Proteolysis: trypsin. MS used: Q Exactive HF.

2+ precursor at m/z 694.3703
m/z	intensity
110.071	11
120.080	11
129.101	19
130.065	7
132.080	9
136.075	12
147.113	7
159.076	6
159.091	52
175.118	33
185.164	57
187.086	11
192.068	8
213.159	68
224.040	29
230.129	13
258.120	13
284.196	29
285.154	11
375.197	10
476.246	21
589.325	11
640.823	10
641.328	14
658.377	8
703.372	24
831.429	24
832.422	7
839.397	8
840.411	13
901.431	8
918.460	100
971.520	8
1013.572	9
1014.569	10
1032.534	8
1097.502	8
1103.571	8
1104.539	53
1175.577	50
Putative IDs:
- VLAWSQNLTAER (0.99)
Modified residues: none
Calculated monoisotopic mass: 1386.7256 Da
Matched intensity: 69%
Backbone bonds with an ion: 9 of 11
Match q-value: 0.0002
Stretches of unproven order: V1-L2, A10-E11
Annotation: {"175.118": "y1", "375.197": "y3", "476.246": "y4", "589.325": "y5", "703.372": "y6", "831.429": "y7", "918.460": "y8", "1104.539": "y9", "1175.577": "y10", "213.159": "b2", "284.196": "b3", "901.431": "y8-NH3", "185.164": "a2", "230.129": "internal AW-CO", "258.120": "internal AW", "159.091": "immonium W"}